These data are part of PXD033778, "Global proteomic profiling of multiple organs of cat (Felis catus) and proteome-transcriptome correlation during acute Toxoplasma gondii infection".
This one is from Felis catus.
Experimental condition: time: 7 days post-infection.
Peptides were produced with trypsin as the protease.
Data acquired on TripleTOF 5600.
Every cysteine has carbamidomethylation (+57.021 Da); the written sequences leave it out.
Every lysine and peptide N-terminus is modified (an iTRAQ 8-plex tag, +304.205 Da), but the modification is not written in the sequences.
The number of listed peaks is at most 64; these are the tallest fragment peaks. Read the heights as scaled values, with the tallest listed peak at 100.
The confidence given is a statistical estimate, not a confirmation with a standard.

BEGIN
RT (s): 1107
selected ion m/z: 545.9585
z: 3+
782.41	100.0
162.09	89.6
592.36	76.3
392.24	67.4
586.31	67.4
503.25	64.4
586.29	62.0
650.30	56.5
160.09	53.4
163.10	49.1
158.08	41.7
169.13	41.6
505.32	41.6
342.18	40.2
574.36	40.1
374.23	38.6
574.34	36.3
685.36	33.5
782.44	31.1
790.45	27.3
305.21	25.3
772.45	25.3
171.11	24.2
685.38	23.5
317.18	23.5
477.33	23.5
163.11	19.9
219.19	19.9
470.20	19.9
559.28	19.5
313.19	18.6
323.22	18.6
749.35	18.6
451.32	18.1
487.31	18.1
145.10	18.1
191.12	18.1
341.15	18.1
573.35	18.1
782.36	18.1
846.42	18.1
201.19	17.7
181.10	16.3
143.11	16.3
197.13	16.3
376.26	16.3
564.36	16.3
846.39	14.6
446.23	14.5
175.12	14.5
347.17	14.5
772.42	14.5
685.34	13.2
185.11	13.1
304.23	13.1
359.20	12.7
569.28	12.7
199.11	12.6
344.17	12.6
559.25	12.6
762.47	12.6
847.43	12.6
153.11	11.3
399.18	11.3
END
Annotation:
  175.12 y1
  305.21 whole tag
  359.20 y3
  392.24 b1
  446.23 y4
  477.33 a2
  487.31 b2-H2O
  503.25 y5
  505.32 b2
  564.36 a3
  574.34 b3-H2O
  586.29 y6-CH4SO
  592.36 b3
  685.36 y7-CH4SO
  749.35 y7
  772.45 b5-H2O
  782.41 y8-CH4SO
  790.45 b5
  846.42 y8
Leading candidate: SLSPTPVM(+15.99)GSPSR, very high, 99%
Chemical formula: C62[13C]7H118N19[15N]O23S
Mass error: -4.1 ppm
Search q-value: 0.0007
Protein match: SAM domain-containing protein (PPFIBP1, A0ABI7XI43)
Position in protein: 391-403
Taxon: Felis catus